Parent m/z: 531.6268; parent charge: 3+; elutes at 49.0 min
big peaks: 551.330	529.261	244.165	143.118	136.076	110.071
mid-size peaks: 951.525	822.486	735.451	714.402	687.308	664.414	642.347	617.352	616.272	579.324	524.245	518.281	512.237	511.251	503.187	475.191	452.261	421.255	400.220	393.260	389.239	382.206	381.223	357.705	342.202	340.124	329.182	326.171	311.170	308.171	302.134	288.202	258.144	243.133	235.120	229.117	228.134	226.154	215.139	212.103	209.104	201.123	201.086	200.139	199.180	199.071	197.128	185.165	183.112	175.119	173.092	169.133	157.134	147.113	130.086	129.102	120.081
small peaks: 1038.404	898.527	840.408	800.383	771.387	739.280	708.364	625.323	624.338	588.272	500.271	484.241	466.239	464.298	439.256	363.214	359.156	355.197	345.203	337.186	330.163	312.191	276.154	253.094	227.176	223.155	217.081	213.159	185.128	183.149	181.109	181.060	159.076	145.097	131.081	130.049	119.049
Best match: [Carbamidomethyl]-LGTAEIESALVAHPK 70%
Observed mass: 1591.859 Da
Marked peaks:
147.113 y1
244.165 y2
381.223 y3
452.261 y4
551.330 y5
664.414 y6
735.451 y7
822.486 y8
951.525 y9
228.134 b2
329.182 b3
400.220 b4
529.261 b5
642.347 b6
771.387 b7
129.102 y1-H2O
130.086 y1-NH3
226.154 y2-H2O
363.214 y3-H2O
311.170 b3-H2O
382.206 b4-H2O
511.251 b5-H2O
624.338 b6-H2O
840.408 b8-H2O
143.118 a1
200.139 a2
131.081 internal-GT-CO
145.097 internal-TA-CO
157.134 internal-AL-CO
159.076 internal-GT
173.092 internal-TA
181.109 internal-AH-CO
185.128 internal-AL
185.165 internal-LV-CO
199.071 internal-ES-H2O
201.086 internal-AE
209.104 internal-AH
213.159 internal-LV
215.139 internal-EI-CO
217.081 internal-ES
235.120 internal-HP
243.133 internal-EI
302.134 internal-TAE
308.171 internal-VAH
330.163 internal-IES
359.156 internal-GTAE
421.255 internal-LVAH
110.071 Imm-H

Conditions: Taxon: Escherichia coli. Cleaved with trypsin. Fragmentation by HCD; spectra measured on Q Exactive.